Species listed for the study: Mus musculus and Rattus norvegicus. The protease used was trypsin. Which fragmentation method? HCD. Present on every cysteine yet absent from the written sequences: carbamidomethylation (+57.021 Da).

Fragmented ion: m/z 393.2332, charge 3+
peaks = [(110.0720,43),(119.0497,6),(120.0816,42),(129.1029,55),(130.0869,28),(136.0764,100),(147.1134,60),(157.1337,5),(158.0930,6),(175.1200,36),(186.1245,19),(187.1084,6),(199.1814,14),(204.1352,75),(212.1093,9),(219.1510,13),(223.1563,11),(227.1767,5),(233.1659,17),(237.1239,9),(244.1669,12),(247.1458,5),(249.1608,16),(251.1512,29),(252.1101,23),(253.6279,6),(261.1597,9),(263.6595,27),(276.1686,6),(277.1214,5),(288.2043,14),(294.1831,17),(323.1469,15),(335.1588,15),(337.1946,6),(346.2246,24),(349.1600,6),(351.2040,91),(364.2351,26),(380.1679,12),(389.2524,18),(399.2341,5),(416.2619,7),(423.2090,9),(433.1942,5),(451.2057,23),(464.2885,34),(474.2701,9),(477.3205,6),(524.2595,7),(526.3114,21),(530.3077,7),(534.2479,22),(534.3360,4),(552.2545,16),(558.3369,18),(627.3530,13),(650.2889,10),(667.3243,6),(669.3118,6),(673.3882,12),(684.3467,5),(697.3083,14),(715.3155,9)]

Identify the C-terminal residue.
It is arginine (R).

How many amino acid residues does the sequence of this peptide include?
The peptide has 10 residues.

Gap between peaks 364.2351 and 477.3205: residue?
The gap equals 113.0854 and corresponds to leucine or isoleucine (L/I), which has a residue mass of 113.0841.

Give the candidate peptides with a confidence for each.
HLILGNNQIR
Confidence: very high, 99%

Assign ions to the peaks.
y1 +R = 175.1200 | y2 +I = 288.2043 | y3 +Q = 416.2619 | y4 +N = 530.3077 | b2 +HL = 251.1512 | b3 +I = 364.2351 | b4 +L = 477.3205 | b5 +G = 534.3360 | y1-NH3 = 158.0930 | y3-NH3 = 399.2341 | y6-NH3 = 684.3467 | b3-H2O = 346.2246 | a2 = 223.1563 | imm(H) = 110.0720
Apparently also in the isolation window: GGHAGATYIFGK [z=3] - y1 = 147.1134 | y2 = 204.1352 | b3 = 252.1101 | b4 = 323.1469 | y3 = 351.2040 | b5 = 380.1679 | b6 = 451.2057 | y4 = 464.2885 | b7 = 552.2545 | y5 = 627.3530 | b8 = 715.3155